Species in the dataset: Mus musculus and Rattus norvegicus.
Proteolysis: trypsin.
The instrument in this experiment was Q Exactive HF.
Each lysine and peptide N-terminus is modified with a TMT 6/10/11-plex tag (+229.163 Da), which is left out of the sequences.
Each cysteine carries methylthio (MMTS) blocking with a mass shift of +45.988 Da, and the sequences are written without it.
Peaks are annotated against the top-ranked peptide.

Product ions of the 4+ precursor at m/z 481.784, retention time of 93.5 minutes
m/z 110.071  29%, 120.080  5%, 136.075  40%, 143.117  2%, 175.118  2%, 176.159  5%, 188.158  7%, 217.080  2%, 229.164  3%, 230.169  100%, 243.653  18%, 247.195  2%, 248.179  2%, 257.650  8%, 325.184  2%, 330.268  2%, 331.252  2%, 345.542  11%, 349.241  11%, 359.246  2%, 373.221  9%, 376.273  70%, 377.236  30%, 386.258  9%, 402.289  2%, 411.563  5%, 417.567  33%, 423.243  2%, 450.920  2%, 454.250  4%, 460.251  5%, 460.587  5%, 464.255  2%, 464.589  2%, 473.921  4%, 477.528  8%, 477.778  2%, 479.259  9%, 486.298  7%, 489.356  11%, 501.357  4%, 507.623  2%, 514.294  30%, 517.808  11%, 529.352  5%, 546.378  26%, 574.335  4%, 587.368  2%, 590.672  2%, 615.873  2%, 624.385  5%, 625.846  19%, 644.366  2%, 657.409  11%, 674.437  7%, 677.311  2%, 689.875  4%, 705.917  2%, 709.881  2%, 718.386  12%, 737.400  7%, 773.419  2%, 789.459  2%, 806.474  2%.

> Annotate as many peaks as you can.
110.071 = imm H, 120.080 = imm F, 136.075 = imm Y, 217.080 = TD internal, 230.169 = tag ion, 257.650 = b2++, 345.542 = b4+++, 349.241 = a1, 359.246 = y1-NH3, 376.273 = y1, 377.236 = b1, 417.567 = b6+++, 460.251 = b7+++, 460.587 = b7+++ iso1, 477.528 = p-NH3++++, 477.778 = p-NH3++++ iso1, 479.259 = b8+++, 486.298 = a2, 489.356 = y2, 514.294 = b2, 517.808 = b4++, 529.352 = y3-NH3, 546.378 = y3, 574.335 = KTD internal, 615.873 = y7-NH3++, 624.385 = y7++, 625.846 = b6++, 657.409 = y4-NH3, 674.437 = y4, 689.875 = b7++, 705.917 = y8++, 718.386 = b8++, 737.400 = YKTD internal, 789.459 = y5

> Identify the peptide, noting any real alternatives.
FHYKTDQGIK [confident]

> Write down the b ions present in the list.
b1, b2, b4, b6, b7 and b8.

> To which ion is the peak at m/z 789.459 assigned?
The peak at m/z 789.459 is the ion y5, which here means the last 5 residues (DQGIK), charge 1+.